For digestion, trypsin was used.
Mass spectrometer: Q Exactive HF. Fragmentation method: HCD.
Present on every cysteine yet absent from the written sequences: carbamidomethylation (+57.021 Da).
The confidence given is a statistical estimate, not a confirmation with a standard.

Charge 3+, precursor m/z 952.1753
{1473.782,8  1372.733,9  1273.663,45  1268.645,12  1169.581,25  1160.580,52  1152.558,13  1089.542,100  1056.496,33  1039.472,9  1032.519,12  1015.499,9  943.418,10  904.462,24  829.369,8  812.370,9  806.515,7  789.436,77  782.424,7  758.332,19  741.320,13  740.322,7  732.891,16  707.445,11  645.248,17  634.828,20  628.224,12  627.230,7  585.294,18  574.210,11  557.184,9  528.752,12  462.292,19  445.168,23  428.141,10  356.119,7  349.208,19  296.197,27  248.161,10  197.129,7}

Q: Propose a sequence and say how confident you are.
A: DGSNAEAIANLLVLTVIAGQDPTELTTK (confident)

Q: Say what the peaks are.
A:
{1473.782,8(y14)  1372.733,9(y13)  1273.663,45(y12)  1268.645,12(b13)  1169.581,25(b12)  1160.580,52(y11)  1152.558,13(b12-NH3)  1089.542,100(y10)  1056.496,33(b11)  1039.472,9(b11-NH3)  1032.519,12(y9)  1015.499,9(y9-NH3)  943.418,10(b10)  904.462,24(y8)  829.369,8(b9)  812.370,9(?)  806.515,7(?)  789.436,77(y7)  782.424,7(?)  758.332,19(b8)  741.320,13(?)  740.322,7(b8-H2O)  732.891,16(?)  707.445,11(?)  645.248,17(b7)  634.828,20(?)  628.224,12(b7-NH3)  627.230,7(?)  585.294,18(?)  574.210,11(b6)  557.184,9(b6-NH3)  528.752,12(?)  462.292,19(y4)  445.168,23(b5)  428.141,10(b5-NH3)  356.119,7(b4-H2O)  349.208,19(y3)  296.197,27(?)  248.161,10(y2)  197.129,7(?)}

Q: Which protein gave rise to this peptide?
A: Coatomer subunit epsilon (BJF96_g1507, A0A2J8FL03), residues 233 to 260.

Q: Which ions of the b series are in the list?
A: b5, b6, b7, b8, b9, b10, b11, b12 and b13.

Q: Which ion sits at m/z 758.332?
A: The peak at m/z 758.332 is the ion b8, which here means the first 8 residues (DGSNAEAI), charge 1+.